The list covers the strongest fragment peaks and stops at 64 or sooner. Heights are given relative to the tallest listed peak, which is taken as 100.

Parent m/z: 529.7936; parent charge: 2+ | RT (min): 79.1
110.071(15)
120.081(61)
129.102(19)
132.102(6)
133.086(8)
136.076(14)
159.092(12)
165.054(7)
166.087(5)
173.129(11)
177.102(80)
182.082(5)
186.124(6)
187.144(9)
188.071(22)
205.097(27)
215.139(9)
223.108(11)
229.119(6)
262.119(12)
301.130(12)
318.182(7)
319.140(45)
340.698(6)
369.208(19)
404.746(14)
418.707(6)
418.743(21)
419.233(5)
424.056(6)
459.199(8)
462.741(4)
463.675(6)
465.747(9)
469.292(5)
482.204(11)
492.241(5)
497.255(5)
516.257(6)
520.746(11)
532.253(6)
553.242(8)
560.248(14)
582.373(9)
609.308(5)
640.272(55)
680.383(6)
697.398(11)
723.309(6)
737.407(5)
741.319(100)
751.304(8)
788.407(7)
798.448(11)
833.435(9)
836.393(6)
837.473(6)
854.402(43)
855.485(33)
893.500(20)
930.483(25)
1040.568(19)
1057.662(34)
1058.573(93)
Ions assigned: y1 +F = 166.087; y2 +G = 223.108; y5 +HGV = 516.257; y8 +GLF = 833.435; y9 +P = 930.483; y9++ = 465.747; b6 = 680.383; b6++ = 340.698; b7 +G = 737.407; b7++ = 369.208; b8++ +V = 418.743; b9 +G = 893.500; parent = 1058.573; immonium H = 110.071; immonium F = 120.081
Call: KPGLFHGVGF
ID confidence: very high
Could also be: none
Mass error: +1.6 ppm | Backbone bonds with an ion: 7 of 9 | Source protein: G-protein coupled receptor-associated sorting protein 2 (GPRASP2, Q96D09) | Position in protein: 499-508 | Species: Homo sapiens | Measured neutral mass: 1057.573 Da | Order not shown by the fragments: G3-F5
Looks chimeric with: GFLTSAYHY (2+, m/z 529.75): y1 = 182.082; b2 = 205.097; b3 = 318.182; y2 = 319.140; b4 = 419.233; y3 = 482.204; y4 = 553.242; y5 = 640.272; y6 = 741.319; y7 = 854.402

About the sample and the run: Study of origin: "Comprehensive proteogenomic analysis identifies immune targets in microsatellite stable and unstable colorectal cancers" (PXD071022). Species sampled: Homo sapiens. Recorded for this sample: material: primary tumor tissue (colon); clinical group: gastrointestinal stromal tumor; extract: HLA class I peptides (W6/32 immunoprecipitation). The spectra come from peptides that were not subjected to protease digestion. Mass spectrometer used: Orbitrap Ascend.